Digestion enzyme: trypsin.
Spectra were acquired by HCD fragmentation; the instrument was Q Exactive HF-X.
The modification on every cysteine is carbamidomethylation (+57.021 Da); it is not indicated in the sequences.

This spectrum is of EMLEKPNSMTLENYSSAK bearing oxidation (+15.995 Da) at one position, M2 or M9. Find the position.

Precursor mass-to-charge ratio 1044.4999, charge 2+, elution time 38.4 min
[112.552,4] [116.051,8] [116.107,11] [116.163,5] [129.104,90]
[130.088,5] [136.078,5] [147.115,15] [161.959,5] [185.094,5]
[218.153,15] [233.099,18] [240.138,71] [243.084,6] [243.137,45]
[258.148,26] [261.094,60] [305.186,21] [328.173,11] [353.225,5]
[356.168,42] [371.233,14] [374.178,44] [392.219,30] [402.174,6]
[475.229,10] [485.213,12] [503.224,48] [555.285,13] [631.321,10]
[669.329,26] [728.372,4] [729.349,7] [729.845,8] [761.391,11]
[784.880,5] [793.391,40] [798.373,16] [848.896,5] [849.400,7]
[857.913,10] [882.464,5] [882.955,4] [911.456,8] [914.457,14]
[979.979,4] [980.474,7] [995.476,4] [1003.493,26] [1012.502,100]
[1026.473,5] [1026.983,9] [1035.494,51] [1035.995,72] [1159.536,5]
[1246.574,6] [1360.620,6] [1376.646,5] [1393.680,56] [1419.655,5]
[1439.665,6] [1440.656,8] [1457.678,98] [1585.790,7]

Localized to M9: EMLEKPNSM(ox)TLENYSSAK. The evidence from b2 at 261.094, b4 at 503.224 and y13 at 1457.678 fits M9 and not M2.

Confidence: high
Fragment assignments: y1 = 147.115, y2 = 218.153, y3 = 305.186, y4 = 392.219, y5 = 555.285, y6 = 669.329, y7 = 798.373, y8 = 911.456, y9 = 1012.502, y10 = 1159.536, y11 = 1246.574, y12 = 1360.620, y13 = 1457.678, y13²⁺ = 729.349, y14²⁺ = 793.391, y15²⁺ = 857.913, y16²⁺ = 914.457, y17²⁺ = 979.979, b2 = 261.094, b3 = 374.178, b4 = 503.224, b5 = 631.321, b6 = 728.372, b14²⁺ = 848.896, y1-H2O = 129.104, y1-NH3 = 130.088, y9-NH3 = 995.476, y13-CH4SO = 1393.680, y13-H2O = 1439.665, y13-NH3 = 1440.656, y14-CH4SO²⁺ = 761.391, y14-NH3²⁺ = 784.880, y15-NH3²⁺ = 849.400, b2-H2O = 243.084, b3-H2O = 356.168, b4-H2O = 485.213, a2 = 233.099, a4 = 475.229, prec-H2O²⁺ = 1035.494, prec-NH3²⁺ = 1035.995, internal EK-H2O = 240.138, internal LE = 243.137, internal EK = 258.148, internal LEK-H2O = 353.225, internal LEK = 371.233, imm. Y = 136.078, y13²⁺ iso1 = 729.845, y17²⁺ iso1 = 980.474